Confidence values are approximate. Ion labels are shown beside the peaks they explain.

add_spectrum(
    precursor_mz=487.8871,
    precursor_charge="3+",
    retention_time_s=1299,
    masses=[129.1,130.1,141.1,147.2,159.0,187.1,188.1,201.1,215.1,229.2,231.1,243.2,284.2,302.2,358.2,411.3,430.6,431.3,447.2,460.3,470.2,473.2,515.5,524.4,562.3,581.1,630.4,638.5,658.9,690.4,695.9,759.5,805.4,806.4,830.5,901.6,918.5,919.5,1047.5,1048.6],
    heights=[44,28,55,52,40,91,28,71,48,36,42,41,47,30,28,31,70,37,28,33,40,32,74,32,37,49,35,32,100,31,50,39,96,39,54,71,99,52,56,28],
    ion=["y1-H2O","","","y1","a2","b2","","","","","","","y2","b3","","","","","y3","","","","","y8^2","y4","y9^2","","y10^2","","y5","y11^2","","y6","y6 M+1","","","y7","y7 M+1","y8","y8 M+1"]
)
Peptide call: ADDLELDQDYHK
Match probability: 99%
Error: -1.7 ppm
Matched intensity: 49%
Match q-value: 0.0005
Source protein: Peptidase S74 domain-containing protein (Ccel_1519, B8I245)
Position in protein: 18-29
Taxon: Ruminiclostridium cellulolyticum
Precursor neutral mass: 1460.639 Da
Order taken from the database: none

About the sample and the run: Digest: trypsin. Fragment spectra were generated by HCD and measured on LTQ Orbitrap Elite. Expect fragment mass errors of up to 0.5 m/z.